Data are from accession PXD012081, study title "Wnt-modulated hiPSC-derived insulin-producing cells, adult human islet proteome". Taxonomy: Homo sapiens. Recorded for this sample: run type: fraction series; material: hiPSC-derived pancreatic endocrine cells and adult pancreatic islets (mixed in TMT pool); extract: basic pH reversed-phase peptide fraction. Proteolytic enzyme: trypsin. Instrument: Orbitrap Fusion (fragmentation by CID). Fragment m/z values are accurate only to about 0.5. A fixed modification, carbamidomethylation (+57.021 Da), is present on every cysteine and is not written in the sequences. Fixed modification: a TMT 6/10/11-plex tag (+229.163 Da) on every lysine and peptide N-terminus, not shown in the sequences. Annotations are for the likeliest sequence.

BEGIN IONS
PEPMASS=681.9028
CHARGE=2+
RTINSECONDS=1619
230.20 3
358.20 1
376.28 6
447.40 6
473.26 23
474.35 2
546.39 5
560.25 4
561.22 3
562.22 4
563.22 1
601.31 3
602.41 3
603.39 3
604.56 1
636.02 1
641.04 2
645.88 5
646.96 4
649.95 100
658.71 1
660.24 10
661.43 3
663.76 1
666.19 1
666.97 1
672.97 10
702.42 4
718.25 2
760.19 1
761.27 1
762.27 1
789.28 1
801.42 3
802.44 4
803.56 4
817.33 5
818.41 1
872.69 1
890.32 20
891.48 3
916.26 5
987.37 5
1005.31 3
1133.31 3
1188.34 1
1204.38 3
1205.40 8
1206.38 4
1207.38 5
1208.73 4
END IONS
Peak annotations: 376.28: y1, 447.40: y2, 546.39: y3, 702.42: y5, 803.56: y6, 890.32: y7, 473.26: b3, 560.25: b4, 718.25: b6, 817.33: b7, 672.97: precursor-H2O++, 474.35: b3 isotope, 818.41: b7 isotope, 891.48: y7 isotope
Peptide matches:
1) GADSTGVVAK (99%)
Formula: C53[13C]8H105N13[15N]2O19; Calculated mass: 1361.7920 Da; Bond coverage: 7 of 9; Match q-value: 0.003; Protein match: Transcription intermediary factor 1-beta (TRIM28, Q13263); Location: 686-695; Taxon: Homo sapiens; Observed mass: 1361.791 Da; Cleavage: one end was not made by the enzyme; Order not fixed by the main ion series: G1-D3